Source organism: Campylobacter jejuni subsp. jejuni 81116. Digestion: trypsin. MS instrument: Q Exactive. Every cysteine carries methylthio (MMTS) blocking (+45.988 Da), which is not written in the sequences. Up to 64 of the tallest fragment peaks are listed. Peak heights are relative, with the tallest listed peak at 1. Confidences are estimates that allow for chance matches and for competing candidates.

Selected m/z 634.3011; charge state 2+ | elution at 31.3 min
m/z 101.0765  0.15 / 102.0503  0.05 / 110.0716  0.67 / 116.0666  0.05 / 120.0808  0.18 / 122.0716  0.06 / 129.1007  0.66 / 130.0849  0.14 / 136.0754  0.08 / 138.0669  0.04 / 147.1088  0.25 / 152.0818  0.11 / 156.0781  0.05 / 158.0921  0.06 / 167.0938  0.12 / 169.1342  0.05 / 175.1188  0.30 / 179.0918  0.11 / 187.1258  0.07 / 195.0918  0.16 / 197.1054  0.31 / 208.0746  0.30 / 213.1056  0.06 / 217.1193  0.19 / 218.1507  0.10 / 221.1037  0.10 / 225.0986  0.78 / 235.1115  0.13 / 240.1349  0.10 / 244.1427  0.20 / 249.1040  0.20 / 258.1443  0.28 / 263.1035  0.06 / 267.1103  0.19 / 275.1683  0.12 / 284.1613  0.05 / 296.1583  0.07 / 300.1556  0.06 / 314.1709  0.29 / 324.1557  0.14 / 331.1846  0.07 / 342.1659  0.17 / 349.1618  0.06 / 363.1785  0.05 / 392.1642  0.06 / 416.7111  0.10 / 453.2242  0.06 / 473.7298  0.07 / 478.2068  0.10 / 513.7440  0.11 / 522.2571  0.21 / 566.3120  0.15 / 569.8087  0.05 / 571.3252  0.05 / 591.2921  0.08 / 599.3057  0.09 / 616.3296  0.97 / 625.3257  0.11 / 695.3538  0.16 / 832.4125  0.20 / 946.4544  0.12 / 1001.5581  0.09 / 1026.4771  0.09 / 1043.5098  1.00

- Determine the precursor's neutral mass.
  It comes to 1266.588 Da, via (m/z − 1.00728) × 2.

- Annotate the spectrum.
  175.1188 = y1, 453.2242 = y3, 566.3120 = y4, 695.3538 = y5, 832.4125 = y6, 416.7111 = y6 2+, 946.4544 = y7, 473.7298 = y7 2+, 1043.5098 = y8, 522.2571 = y8 2+, 225.0986 = b2, 158.0921 = y1-NH3, 1026.4771 = y8-NH3, 513.7440 = y8-NH3 2+, 197.1054 = a2, 267.1103 = internal HE, 349.1618 = internal HPN, 478.2068 = internal PNHE, 591.2921 = internal PNHEI, 110.0716 = imm. H, 120.0808 = imm. F

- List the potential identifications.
  - SHPNHEIFMR, almost certain

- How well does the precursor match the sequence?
  Calculation gives m/z 634.3037, hence an error of -4.0 ppm.